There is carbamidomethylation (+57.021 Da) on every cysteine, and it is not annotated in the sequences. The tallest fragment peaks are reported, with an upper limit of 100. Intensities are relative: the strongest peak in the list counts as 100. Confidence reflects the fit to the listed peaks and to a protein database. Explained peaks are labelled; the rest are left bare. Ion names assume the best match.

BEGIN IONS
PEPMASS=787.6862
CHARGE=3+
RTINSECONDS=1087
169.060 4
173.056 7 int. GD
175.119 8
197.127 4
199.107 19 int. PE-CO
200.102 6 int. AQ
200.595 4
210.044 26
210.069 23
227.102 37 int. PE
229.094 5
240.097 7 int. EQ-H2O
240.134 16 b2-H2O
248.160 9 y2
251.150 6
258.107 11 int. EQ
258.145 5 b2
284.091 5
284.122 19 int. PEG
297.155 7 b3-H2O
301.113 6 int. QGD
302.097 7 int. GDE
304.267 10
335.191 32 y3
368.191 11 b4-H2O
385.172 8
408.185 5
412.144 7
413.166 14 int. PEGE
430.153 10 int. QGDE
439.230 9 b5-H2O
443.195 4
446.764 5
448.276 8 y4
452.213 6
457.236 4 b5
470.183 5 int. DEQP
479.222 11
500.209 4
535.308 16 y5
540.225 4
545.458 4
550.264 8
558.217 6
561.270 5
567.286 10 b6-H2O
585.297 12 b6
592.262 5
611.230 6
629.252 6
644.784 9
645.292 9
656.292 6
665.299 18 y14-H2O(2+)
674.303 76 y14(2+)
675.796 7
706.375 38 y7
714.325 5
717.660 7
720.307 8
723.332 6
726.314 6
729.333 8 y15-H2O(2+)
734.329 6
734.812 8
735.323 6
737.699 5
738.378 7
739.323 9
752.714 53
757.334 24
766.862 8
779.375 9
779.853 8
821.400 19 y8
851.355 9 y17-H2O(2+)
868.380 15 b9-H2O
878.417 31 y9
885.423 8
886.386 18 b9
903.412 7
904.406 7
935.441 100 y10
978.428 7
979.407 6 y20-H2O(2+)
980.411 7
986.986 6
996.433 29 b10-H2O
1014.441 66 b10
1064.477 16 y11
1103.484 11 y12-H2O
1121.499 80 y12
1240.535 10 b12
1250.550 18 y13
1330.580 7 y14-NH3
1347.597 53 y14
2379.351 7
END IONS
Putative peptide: EKGAAQGDEQPEGEGGDGNSLSTK (prob. 0.99)
PTMs: none
Molecular formula: C93H149N29O43
Calculated monoisotopic mass: 2360.0364 Da
Cleavages seen: 16 of 23
Observed mass: 2360.037 Da
Order not fixed by the main ion series: E1-K2, G3-A5, G7-E9, G18-N19, T23-K24

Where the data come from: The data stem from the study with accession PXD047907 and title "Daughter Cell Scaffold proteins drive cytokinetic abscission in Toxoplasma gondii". The sample was obtained from Toxoplasma gondii GT1. Sample conditions: material: tachyzoites. The proteins underwent trypsin digestion. Which instrument? Q Exactive.